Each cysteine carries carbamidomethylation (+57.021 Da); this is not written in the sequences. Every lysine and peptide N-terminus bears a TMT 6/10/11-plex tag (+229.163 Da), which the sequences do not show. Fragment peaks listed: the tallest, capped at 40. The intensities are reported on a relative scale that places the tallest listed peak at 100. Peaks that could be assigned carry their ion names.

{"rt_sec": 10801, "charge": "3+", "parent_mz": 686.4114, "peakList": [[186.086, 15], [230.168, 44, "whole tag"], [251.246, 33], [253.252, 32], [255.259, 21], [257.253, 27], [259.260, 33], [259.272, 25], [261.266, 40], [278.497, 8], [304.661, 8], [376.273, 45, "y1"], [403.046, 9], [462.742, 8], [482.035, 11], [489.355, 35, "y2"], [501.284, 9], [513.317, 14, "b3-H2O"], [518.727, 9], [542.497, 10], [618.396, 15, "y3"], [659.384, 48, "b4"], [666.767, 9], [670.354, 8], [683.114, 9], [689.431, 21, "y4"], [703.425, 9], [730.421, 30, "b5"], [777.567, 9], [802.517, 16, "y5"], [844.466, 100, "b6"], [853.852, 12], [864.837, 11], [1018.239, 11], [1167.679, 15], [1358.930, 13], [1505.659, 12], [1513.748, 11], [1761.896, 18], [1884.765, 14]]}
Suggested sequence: LTSQANIAQVLAELK
Probability correct: 99%
Modified residues: only the fixed ones | Elemental formula: C86[13C]8H163N21[15N]2O27 | Theoretical neutral mass: 2056.2298 Da | Error: -8.5 ppm | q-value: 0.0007 | Precursor neutral mass: 2056.212 Da

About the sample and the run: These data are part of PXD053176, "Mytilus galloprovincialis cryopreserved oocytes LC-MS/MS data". Source organism: Mytilus galloprovincialis. The sample: material: oocytes; multiplexed conditions: seawater control, DMSO 1.5 M, ethylene glycol 1.5 M, each cryoprotectant with flash freezing or monitored slow freezing; fraction: 7. The protease used was trypsin. Recorded on LTQ Orbitrap Elite.